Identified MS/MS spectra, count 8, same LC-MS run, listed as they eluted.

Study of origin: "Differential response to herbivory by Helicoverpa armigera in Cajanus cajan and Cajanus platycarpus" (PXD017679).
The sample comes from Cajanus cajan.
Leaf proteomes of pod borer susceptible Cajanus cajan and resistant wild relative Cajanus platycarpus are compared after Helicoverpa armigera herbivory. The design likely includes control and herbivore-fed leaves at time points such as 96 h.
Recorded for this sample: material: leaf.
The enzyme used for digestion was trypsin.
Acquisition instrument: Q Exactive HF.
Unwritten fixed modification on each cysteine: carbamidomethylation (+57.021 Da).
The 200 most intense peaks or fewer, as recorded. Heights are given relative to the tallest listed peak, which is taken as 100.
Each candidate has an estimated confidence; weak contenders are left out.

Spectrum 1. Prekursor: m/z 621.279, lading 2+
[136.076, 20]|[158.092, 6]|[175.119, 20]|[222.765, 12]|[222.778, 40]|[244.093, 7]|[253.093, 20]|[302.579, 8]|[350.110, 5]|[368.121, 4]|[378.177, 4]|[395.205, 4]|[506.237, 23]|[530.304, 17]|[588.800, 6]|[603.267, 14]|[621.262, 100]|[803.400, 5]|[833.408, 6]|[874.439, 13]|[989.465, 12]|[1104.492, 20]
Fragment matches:
175.119  y1
530.304  y6
803.400  y9
874.439  y10
989.465  y11
1104.492  y12
253.093  b2
368.121  b3
158.092  y1-NH3
350.110  b3-H2O
Ranking: {"HDDAASDAAAAAR": "99%"}
Formula: C48H76N18O21 | Protein's organism: Cajanus cajan | Order taken from the database: A5-D7

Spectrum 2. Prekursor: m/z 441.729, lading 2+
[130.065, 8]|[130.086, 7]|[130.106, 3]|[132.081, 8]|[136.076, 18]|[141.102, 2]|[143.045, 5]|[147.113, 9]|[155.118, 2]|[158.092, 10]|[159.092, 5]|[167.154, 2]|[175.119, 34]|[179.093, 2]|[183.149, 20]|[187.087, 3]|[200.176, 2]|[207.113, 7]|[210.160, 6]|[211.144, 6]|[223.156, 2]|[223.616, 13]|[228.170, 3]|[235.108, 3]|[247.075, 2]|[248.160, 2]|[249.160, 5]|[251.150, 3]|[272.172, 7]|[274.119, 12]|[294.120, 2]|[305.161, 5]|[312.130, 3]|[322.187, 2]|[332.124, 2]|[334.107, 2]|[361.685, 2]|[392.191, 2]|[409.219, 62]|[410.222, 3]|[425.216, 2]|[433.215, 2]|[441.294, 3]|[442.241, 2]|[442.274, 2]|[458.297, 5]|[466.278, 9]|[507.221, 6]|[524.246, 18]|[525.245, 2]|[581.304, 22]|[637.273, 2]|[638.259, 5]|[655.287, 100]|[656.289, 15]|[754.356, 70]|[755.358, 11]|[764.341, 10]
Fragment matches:
175.119  y1
322.187  y2
409.219  y3
524.246  y4
655.287  y5
754.356  y6
228.170  b2
158.092  y1-NH3
305.161  y2-NH3
392.191  y3-NH3
507.221  y4-NH3
637.273  y5-H2O
638.259  y5-NH3
210.160  b2-H2O
211.144  b2-NH3
200.176  a2
433.215  p-NH3++
207.113  SF-CO internal
235.108  SF internal
247.075  MD internal
334.107  MDS internal
410.222  y3 13C
525.245  y4 13C
656.289  y5 13C
755.358  y6 13C
Ranking: {"KVMDSFR": "99%"}
Formula: C38H63N11O11S | Protein's organism: Cajanus cajan | Order taken from the database: none

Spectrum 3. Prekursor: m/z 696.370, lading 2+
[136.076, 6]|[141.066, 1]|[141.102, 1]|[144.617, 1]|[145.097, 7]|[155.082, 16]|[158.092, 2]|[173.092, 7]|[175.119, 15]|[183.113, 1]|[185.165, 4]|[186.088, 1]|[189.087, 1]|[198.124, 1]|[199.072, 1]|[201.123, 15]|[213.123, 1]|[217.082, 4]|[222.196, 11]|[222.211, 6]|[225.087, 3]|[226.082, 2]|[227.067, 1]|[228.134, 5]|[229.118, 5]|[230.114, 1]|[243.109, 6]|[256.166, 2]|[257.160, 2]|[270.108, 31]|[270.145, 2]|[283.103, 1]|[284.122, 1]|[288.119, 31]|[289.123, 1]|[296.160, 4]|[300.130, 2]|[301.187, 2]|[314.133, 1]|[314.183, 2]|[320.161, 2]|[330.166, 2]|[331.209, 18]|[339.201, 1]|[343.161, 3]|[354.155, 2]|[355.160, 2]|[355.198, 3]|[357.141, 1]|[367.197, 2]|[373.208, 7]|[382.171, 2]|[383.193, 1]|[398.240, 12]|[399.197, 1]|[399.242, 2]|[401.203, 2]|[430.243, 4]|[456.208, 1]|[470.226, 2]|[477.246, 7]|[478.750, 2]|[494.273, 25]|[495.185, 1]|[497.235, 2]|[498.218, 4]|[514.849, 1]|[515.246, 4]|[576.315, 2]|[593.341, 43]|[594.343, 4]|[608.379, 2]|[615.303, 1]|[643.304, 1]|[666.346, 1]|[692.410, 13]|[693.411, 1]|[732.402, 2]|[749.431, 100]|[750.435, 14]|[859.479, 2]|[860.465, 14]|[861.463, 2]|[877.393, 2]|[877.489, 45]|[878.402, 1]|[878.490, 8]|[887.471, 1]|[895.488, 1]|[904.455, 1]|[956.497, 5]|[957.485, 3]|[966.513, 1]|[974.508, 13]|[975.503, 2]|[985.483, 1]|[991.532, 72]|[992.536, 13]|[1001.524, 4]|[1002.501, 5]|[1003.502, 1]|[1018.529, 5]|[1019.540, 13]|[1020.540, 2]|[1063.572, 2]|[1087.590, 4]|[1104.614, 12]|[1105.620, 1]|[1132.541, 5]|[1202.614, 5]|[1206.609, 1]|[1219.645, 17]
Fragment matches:
175.119  y1
331.209  y3
494.273  y4
593.341  y5
692.410  y6
749.431  y7
877.489  y8
991.532  y9
1104.614  y10
1219.645  y11
173.092  b2
288.119  b3
401.203  b4
515.246  b5
643.304  b6
158.092  y1-NH3
257.160  y2-NH3
314.183  y3-NH3
477.246  y4-NH3
576.315  y5-NH3
732.402  y7-NH3
860.465  y8-NH3
974.508  y9-NH3
1087.590  y10-NH3
1202.614  y11-NH3
155.082  b2-H2O
270.108  b3-H2O
383.193  b4-H2O
497.235  b5-H2O
498.218  b5-NH3
145.097  a2
373.208  a4
186.088  QG internal
189.087  TD-CO internal
199.072  TD-H2O internal
201.123  DL-CO internal
217.082  TD internal
228.134  LN internal
229.118  DL internal
243.109  NQ internal
256.166  GVV internal
300.130  NQG internal
320.161  VYG internal
330.166  TDL internal
343.161  DLN internal
399.197  NQGV internal
136.076  Y immonium
289.123  b3 13C
594.343  y5 13C
693.411  y6 13C
750.435  y7 13C
861.463  y8-NH3 13C
878.490  y8 13C
975.503  y9-NH3 13C
992.536  y9 13C
1105.620  y10 13C
Ranking: {"ATDLNQGVVYGVR": "99%"}
Formula: C60H98N18O20 | Protein's organism: Cajanus cajan | Order taken from the database: A1-T2, G11-V12

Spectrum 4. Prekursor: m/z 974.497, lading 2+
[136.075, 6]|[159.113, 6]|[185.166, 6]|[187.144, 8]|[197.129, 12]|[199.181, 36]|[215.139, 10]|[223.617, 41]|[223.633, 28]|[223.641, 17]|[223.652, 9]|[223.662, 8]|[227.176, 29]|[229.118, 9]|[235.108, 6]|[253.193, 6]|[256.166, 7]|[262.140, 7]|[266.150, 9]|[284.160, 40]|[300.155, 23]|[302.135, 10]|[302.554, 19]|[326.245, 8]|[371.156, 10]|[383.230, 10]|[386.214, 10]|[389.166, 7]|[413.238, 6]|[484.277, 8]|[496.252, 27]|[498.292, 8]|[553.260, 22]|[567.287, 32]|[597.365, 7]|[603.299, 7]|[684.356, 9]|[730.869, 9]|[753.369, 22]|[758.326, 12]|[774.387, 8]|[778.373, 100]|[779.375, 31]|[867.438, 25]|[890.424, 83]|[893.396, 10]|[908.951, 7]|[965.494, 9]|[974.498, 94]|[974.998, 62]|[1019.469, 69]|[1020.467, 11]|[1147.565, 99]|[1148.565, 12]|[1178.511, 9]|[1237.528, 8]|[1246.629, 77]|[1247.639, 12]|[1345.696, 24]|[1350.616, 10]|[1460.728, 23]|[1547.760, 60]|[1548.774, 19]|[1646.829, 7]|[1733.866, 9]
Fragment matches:
496.252  y4
567.287  y5
753.369  y6
890.424  y7
1019.469  y8
1147.565  y9
1246.629  y10
1345.696  y11
1460.728  y12
730.869  y12++
1547.760  y13
774.387  y13++
1646.829  y14
1733.866  y15
867.438  y15++
215.139  b2
603.299  b6
908.951  y16-H2O++
197.129  b2-H2O
284.160  b3-H2O
383.230  b4-H2O
684.356  b7-H2O
187.144  a2
965.494  p-H2O++
974.498  p++
302.135  VSD internal
389.166  SVSD internal
136.075  Y immonium
974.998  p++ 13C
1020.467  y8 13C
1148.565  y9 13C
1247.639  y10 13C
1548.774  y13 13C
Ranking: {"LTSVSDVVKEHWATYGR": "99%"}
Formula: C87H134N24O27 | Protein's organism: Cajanus cajan | Order taken from the database: L1-T2, T14-R17

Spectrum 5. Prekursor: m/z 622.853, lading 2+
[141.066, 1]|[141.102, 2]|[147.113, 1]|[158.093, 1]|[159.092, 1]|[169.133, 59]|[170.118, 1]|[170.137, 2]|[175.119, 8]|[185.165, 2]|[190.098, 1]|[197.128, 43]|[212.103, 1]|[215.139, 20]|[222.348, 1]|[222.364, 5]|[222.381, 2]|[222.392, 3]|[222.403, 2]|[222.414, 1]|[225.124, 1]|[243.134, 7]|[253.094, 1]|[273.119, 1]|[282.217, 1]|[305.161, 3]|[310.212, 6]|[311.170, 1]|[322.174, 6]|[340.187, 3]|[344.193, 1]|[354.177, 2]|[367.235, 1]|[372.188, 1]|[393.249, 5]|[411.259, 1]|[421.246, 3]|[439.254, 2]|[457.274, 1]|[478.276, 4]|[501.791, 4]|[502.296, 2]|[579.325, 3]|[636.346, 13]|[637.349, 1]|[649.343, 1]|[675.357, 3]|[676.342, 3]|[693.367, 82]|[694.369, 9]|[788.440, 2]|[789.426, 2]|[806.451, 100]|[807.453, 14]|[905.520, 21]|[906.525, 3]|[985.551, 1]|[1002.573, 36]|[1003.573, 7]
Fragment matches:
175.119  y1
478.276  y4
579.325  y5
636.346  y6
693.367  y7
806.451  y8
905.520  y9
1002.573  y10
501.791  y10++
243.134  b2
340.187  b3
439.254  b4
158.093  y1-NH3
305.161  y2-NH3
675.357  y7-H2O
676.342  y7-NH3
788.440  y8-H2O
789.426  y8-NH3
985.551  y10-NH3
225.124  b2-H2O
322.174  b3-H2O
421.246  b4-H2O
215.139  a2
411.259  a4
169.133  PV-CO internal
197.128  PV internal
273.119  GGTG internal
310.212  LPV internal
367.235  PVIG internal
170.137  PV-CO internal 13C
502.296  y10++ 13C
637.349  y6 13C
694.369  y7 13C
807.453  y8 13C
906.525  y9 13C
1003.573  y10 13C
Ranking: {"ELPVIGGTGVFR": "99%"}
Formula: C57H93N15O16 | Order taken from the database: E1-L2, G9-F11

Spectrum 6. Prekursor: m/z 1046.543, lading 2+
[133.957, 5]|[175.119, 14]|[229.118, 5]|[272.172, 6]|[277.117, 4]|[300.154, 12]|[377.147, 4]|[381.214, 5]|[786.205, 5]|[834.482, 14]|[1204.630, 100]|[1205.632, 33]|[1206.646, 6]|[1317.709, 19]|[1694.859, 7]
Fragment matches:
175.119  y1
834.482  y7
1204.630  y11
1317.709  y12
229.118  b2
300.154  b3
381.214  b4-H2O
277.117  FE internal
377.147  NDF internal
1205.632  y11 13C
Ranking: {"EVAVNDFLPASDAFEAIKR": "90%"}
Formula: C94H146N24O30 | Protein's organism: Cajanus cajan | Order taken from the database: E1-V2, V4-F7, P9-D12, A13-K18

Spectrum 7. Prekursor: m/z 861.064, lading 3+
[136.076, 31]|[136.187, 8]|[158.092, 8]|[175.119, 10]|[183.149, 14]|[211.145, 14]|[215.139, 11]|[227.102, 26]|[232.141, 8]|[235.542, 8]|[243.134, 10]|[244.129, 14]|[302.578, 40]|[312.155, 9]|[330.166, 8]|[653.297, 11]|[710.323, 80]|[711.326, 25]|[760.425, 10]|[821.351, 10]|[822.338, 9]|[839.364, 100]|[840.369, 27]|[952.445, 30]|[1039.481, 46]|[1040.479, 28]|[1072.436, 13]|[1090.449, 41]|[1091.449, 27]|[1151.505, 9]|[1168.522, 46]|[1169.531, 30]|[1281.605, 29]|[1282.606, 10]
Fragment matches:
175.119  y1
232.141  y2
653.297  y6
710.323  y7
839.364  y8
952.445  y9
1039.481  y10
1168.522  y11
1281.605  y12
244.129  b3
1090.449  b10
158.092  y1-NH3
821.351  y8-H2O
822.338  y8-NH3
1151.505  y11-NH3
1072.436  b10-H2O
183.149  PL-CO internal
211.145  PL internal
215.139  LE-CO internal
243.134  LE internal
312.155  LES-H2O internal
330.166  LES internal
136.076  Y immonium
711.326  y7 13C
840.369  y8 13C
1040.479  y10 13C
1091.449  b10 13C
1169.531  y11 13C
1282.606  y12 13C
Ranking: {"SGVFGSYDYNPLLESLEGNSGYGR": "90%"}
Formula: C114H165N29O40 | Protein's organism: Cajanus cajan | Order taken from the database: S1-V3, F4-N10, P11-L12, N19-Y22

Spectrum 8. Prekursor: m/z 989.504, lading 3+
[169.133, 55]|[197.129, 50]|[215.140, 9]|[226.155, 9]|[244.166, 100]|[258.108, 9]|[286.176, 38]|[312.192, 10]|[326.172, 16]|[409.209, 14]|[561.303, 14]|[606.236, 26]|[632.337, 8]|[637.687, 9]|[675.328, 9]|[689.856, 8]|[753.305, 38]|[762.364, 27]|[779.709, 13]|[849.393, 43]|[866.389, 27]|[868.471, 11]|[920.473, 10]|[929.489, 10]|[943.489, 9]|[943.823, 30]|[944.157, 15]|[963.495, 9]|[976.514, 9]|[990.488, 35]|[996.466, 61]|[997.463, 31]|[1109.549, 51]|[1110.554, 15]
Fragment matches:
244.166  y2
675.328  y7
762.364  y8
849.393  y9
996.466  y10
1109.549  y11
561.303  b5
632.337  b6
929.489  b17++
226.155  y2-H2O
920.473  b17-H2O++
169.133  PV-CO internal
197.129  PV internal
215.140  TL internal
258.108  EQ internal
326.172  PVE internal
997.463  y10 13C
1110.554  y11 13C
Ranking: {"GKEFVATEQPVETLTNIIFSSGTTGDPK": "90%"}
Formula: C131H208N32O46 | Protein's organism: Cajanus cajan | Order taken from the database: G1-V5, T7-I17, G22-D26, P27-K28